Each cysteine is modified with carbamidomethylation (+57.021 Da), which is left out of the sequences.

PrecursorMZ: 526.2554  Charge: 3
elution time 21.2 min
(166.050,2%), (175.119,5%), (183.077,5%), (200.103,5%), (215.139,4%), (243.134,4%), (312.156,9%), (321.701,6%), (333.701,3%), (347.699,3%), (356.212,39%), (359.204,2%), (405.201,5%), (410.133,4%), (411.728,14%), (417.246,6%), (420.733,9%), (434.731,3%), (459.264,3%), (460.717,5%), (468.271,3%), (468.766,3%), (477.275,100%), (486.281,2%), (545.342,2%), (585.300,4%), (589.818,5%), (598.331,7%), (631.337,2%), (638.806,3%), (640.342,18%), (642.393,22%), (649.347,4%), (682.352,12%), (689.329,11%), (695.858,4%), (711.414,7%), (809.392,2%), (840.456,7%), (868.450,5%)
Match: AQTTARVS(ph)PPESPR
Chance of being right: 0.70
Could also be: AQTT(ph)ARVSPPESPR - 0.20
Assigned peaks (first sequence): 175.119 -> y1, 183.077 -> b2-NH3, 200.103 -> b2, 359.204 -> y3, 585.300 -> y5, 589.818 -> y11-H3PO4++, 638.806 -> y11++, 640.342 -> y12-H3PO4++, 682.352 -> y6, 689.329 -> y12++

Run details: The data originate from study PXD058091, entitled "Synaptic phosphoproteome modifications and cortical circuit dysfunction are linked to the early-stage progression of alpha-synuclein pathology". organism=Mus musculus. The protein sample was treated with trypsin for digestion. Recorded with HCD fragmentation (instrument: Orbitrap Fusion Lumos).